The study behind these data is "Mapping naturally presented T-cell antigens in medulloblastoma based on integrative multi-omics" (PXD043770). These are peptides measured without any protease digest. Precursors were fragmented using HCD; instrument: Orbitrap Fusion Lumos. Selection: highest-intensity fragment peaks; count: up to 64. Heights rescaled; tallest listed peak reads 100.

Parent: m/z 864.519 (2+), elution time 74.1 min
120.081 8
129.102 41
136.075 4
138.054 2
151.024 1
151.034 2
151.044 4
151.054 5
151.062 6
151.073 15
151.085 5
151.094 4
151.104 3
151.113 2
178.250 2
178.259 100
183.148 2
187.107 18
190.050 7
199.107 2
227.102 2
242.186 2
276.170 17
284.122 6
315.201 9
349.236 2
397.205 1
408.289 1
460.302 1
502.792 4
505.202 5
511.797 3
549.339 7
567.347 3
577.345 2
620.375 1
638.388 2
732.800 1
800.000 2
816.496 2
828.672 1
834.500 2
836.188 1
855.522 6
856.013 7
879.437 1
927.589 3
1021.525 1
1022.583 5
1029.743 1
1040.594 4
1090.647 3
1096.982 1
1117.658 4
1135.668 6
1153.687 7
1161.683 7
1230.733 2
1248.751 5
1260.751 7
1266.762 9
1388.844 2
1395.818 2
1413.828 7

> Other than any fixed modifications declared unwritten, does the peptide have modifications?
No, none.

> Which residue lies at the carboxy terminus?
The residue is alanine (A).

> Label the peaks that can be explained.
- 187.107: y2
- 315.201: y3
- 1090.647: y10
- 1161.683: y11
- 1260.751: y12
- 1388.844: y13
- 800.000: y15++
- 227.102: b2
- 567.347: b5
- 638.388: b6
- 1040.594: b10
- 1153.687: b11
- 577.345: b11++
- 1266.762: b12
- 1413.828: b13
- 549.339: b5-H2O
- 620.375: b6-H2O
- 834.500: b8-H2O
- 1022.583: b10-H2O
- 511.797: b10-H2O++
- 1135.668: b11-H2O
- 1248.751: b12-H2O
- 1395.818: b13-H2O
- 199.107: a2
- 120.081: immonium F

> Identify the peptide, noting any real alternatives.
* EPIKVATLSTLLFKPA - near certain

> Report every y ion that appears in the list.
y2, y3, y10, y11, y12, y13 and y15.

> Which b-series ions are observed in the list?
b2, b5, b6, b10, b11, b12 and b13.

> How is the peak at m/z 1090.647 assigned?
m/z 1090.647 is labelled y10, which refers to the last 10 residues (TLSTLLFKPA), charge 1+.